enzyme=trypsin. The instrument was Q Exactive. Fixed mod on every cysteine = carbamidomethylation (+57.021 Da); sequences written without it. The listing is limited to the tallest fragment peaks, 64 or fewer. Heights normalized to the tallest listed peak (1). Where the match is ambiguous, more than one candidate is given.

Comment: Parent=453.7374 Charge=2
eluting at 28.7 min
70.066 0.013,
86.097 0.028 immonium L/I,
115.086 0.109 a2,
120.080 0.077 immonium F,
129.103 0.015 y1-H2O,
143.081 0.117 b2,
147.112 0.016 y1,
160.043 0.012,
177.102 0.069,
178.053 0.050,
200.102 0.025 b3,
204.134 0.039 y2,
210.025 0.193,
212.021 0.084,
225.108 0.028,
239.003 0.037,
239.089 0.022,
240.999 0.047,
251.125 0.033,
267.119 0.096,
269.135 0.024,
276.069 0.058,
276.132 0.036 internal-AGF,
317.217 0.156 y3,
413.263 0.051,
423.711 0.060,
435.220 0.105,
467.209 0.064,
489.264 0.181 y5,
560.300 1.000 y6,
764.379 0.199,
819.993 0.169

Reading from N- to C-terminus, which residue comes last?
Lysine [K].

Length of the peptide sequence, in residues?
10 residues.

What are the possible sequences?
1. AAGFAGDLGK [confident]

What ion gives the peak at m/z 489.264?
The ion y5 gives the peak at m/z 489.264; it corresponds to the last 5 residues (GDLGK), charge 1+.

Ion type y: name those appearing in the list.
y1, y2, y3, y5 and y6.

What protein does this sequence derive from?
Cytochrome aa3 subunit 2 (ctaC, A0AAI8ZIW9), residues 272 to 281.

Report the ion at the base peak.
The ion y6 gives the peak at m/z 560.300; it corresponds to the last 6 residues (AGDLGK), charge 1+.